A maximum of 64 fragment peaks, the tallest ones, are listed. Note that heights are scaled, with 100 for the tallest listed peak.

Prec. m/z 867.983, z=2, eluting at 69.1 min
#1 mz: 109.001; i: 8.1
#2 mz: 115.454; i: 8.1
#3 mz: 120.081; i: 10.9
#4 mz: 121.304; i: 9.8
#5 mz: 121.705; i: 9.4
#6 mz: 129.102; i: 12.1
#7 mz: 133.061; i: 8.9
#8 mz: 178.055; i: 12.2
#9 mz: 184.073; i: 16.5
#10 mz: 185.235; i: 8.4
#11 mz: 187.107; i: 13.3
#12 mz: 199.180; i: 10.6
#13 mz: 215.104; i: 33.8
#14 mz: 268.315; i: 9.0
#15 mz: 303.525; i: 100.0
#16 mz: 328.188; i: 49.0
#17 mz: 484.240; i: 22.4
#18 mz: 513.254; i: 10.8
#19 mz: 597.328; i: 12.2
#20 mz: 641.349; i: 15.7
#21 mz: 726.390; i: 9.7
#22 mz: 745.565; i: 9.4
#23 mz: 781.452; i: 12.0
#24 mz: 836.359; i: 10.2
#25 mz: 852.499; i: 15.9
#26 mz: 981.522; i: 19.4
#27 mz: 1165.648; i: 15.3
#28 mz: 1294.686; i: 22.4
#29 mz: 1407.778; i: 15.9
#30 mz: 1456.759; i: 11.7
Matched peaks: [(484.240, "y4"), (597.328, "y5 +I"), (781.452, "y7 +AL"), (852.499, "y8 +A"), (981.522, "y9 +E"), (1165.648, "y11 +AI"), (1294.686, "y12 +E"), (1407.778, "y13 +I"), (215.104, "b2 +DV"), (328.188, "b3 +L"), (641.349, "b6 +IEA"), (129.102, "y1-H2O"), (187.107, "a2")]
Peptide matches:
  DVLIEAIEAALISSYK (high, 99%)
Mods: none
Monoisotopic mass: 1733.9451 Da
Matched intensity: 50%
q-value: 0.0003
Observed mass: 1733.951 Da

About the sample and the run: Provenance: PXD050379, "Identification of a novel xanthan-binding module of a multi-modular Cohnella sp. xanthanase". Taxon: Cohnella sp. Experimental condition: strain: 56 VKM B-36720; genome: JAZDQE000000000; material: culture supernatant (secretome); extract: in-gel tryptic digest. The proteins were cleaved with trypsin. Mass spectrometer: Q Exactive HF. Fragmentation method: HCD.